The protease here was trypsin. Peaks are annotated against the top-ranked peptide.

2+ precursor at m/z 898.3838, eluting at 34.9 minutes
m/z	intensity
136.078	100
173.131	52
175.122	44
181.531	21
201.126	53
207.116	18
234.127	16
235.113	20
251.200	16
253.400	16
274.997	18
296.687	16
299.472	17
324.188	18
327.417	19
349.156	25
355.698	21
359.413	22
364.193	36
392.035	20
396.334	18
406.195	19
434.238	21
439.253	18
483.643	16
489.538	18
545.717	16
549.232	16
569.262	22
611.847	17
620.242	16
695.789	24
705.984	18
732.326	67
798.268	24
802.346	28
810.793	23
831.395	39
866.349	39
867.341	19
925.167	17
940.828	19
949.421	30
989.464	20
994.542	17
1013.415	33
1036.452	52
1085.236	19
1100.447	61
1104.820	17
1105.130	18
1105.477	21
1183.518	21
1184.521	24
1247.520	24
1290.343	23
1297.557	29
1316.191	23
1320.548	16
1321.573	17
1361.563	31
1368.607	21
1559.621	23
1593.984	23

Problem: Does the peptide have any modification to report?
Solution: Yes, this peptide has oxidation on M13.

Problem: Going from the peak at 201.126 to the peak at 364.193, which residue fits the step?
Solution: The step is 163.067; tyrosine (Y) has residue mass 163.063 and matches it.

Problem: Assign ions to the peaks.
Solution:
| m/z | ion |
|---|---|
| 175.122 | y1 |
| 866.349 | y7 |
| 1013.415 | y8 |
| 1100.447 | y9 |
| 1247.520 | y10 |
| 1361.563 | y11 |
| 201.126 | b2 |
| 364.193 | b3 |
| 802.346 | y7-64 |
| 949.421 | y8-64 |
| 1036.452 | y9-64 |
| 1183.518 | y10-64 |
| 1297.557 | y11-64 |
| 1368.607 | y12-64 |
| 173.131 | a2 |
| 349.156 | internal YAN |
| 136.078 | imm. Y |
| 1184.521 | y10-64 M+1 |

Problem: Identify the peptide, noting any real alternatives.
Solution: SIYANFSFGEQDM[Oxidation]DR (confidence 99%)

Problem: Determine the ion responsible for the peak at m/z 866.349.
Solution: That peak, m/z 866.349, is y7: the last 7 residues (GEQDMDR), charge 1+.

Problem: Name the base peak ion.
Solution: m/z 136.078 is labelled imm. Y, which refers to the immonium ion of tyrosine.